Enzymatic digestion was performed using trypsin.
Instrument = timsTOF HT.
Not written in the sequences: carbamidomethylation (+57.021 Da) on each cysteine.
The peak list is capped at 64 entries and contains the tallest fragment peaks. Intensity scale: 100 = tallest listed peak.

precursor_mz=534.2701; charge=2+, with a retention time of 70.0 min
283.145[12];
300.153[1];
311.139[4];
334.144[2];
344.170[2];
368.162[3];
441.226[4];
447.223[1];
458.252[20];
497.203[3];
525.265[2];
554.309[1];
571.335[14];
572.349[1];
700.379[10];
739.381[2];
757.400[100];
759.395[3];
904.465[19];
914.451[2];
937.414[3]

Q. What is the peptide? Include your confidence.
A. YFGEIPWR
Est. probability: 99%

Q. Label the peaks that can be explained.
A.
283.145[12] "a2";
300.153[1] "internal-GEI";
311.139[4] "b2";
334.144[2] "n/a";
344.170[2] "y2-NH3";
368.162[3] "b3";
441.226[4] "y3-NH3";
447.223[1] "internal-FGEI";
458.252[20] "y3";
497.203[3] "b4";
525.265[2] "prec-H2O++";
554.309[1] "y4-NH3";
571.335[14] "y4";
572.349[1] "n/a";
700.379[10] "y5";
739.381[2] "n/a";
757.400[100] "y6";
759.395[3] "n/a";
904.465[19] "y7";
914.451[2] "n/a";
937.414[3] "n/a"

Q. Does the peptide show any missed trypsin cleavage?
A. Zero.

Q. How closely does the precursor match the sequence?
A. Theory gives m/z 534.2691; the error is then +1.9 ppm.

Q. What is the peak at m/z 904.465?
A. At m/z 904.465: y7, corresponding to the last 7 residues (FGEIPWR), charge 1+.